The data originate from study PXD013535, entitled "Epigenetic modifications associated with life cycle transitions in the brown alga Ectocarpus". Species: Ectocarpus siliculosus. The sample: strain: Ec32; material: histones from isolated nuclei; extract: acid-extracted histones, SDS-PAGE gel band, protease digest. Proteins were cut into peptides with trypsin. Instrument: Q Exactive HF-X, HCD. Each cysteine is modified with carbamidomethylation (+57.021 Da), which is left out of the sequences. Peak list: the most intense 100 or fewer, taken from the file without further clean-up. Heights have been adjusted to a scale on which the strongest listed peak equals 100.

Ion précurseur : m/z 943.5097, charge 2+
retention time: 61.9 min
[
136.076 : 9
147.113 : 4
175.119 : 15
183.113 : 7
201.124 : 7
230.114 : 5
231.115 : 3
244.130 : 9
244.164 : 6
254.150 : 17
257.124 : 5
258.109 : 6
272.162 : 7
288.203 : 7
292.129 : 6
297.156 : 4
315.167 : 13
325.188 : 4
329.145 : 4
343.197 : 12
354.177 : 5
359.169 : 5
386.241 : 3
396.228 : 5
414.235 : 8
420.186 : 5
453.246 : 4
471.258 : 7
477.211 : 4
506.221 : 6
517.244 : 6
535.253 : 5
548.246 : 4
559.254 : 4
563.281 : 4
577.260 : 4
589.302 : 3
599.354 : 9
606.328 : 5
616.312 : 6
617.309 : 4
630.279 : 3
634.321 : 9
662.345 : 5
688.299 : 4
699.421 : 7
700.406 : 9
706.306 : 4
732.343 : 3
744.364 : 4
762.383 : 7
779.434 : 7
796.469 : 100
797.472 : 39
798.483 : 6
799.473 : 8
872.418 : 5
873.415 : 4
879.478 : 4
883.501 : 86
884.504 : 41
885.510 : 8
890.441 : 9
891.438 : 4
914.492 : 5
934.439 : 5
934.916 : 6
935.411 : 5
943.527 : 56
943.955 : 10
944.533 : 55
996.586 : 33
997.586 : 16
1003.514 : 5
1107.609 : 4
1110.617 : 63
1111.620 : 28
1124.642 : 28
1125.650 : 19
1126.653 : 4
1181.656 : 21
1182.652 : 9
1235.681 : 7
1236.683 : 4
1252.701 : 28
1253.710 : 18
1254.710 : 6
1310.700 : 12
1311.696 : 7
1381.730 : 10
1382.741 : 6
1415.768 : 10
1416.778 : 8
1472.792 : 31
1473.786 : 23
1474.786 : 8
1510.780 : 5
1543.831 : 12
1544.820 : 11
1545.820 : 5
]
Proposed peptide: VTAAAGYQQISPPTNVLR (prob. 99%)
Modifications: none | Mass error: -0.5 ppm | Explained intensity: 63% | Bonds covered: 13 of 17 | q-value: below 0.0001 | Protein match: Uncharacterized protein (Esi_0030_0133, D8LKK3) | Residues: 385-402 | Taxon: Ectocarpus siliculosus | Observed mass: 1885.005 Da | Order not fixed by the main ion series: V1-T2, P13-V16
Fragment assignments:
796.47  y7
883.50  y8
884.50  y8 M+1
797.47  y7 M+1
996.59  y9
1472.79  y13
1252.70  y11
1124.64  y10
1473.79  y13 M+1
1125.65  y10 M+1
1253.71  y11 M+1
254.15  b3-H2O
997.59  y9 M+1
175.12  y1
315.17  TNV internal
343.20  b4
1543.83  y14
1415.77  y12
136.08  imm(Y)
890.44  b9
634.32  b7
244.13  TAA internal
414.24  b5
885.51  y8 M+2
1416.78  y12 M+1
1474.79  y13 M+2
471.26  b6
183.11  b2-H2O
272.16  b3
1235.68  y11-NH3
288.20  y2
779.43  y7-NH3
699.42  y6
762.38  b8
201.12  b2
244.16  a3
616.31  b7-H2O
292.13  YQ internal
1254.71  y11 M+2
257.12  QQ internal
420.19  YQQ internal
606.33  a7
396.23  b5-H2O
1003.51  b10
872.42  b9-H2O
1236.68  y11-NH3 M+1
891.44  b9 M+1
1126.65  y10 M+2
873.42  b9-H2O M+1
1107.61  y10-NH3
744.36  b8-H2O
453.25  b6-H2O
325.19  b4-H2O
297.16  TNV-H2O internal
477.21  GYQQ internal
386.24  a5